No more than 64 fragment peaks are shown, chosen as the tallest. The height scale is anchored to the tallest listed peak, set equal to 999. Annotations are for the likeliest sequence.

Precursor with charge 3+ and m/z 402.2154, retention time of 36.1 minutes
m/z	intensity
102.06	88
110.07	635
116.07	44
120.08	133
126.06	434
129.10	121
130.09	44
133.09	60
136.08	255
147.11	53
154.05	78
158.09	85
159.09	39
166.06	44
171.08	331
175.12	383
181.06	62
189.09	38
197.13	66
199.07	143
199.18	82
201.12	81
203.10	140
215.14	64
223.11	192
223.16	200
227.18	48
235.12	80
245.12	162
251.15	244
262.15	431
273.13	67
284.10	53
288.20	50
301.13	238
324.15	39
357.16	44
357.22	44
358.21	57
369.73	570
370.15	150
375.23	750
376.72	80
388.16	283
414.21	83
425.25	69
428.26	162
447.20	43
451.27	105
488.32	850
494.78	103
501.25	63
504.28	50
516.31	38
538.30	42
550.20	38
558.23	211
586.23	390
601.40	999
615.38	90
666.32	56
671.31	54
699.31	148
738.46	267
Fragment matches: 102.06: a1; 110.07: immonium H; 136.08: immonium Y; 158.09: y1-17; 175.12: y1; 189.09: a2; 199.07: b2-18; 199.18: int(LL-28); 201.12: int(IS); 223.16: int(HL-28); 227.18: int(LL); 245.12: y2-17; 251.15: int(HL); 262.15: y2; 273.13: int(YH-28); 301.13: int(YH); 357.22: y3-18; 358.21: y3-17; 369.73: y6^2; 370.15: int(SYH-18); 375.23: y3; 388.16: int(SYH); 414.21: int(YHL); 451.27: y7^2; 488.32: y4; 494.78: y8^2; 501.25: int(SYHL); 538.30: y9^2; 586.23: b5-18; 601.40: y5; 699.31: b6-18; 738.46: y6
Interpretation: ESSYHLLISR - confident, 99%
PTMs: none
Chemical formula: C53H85N15O17
Monoisotopic mass: 1203.6248 Da
Precursor error: -0.3 ppm
Share of listed intensity explained: 73%
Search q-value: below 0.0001
Source protein: Bridge-like lipid transfer protein family member 3A (BLTP3A, Q6BDS2)
Organism: Homo sapiens
Precursor neutral mass: 1203.624 Da
Stretches of unproven order: none

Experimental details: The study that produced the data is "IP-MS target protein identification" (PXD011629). The proteins had been digested by trypsin. Spectra were acquired by HCD fragmentation.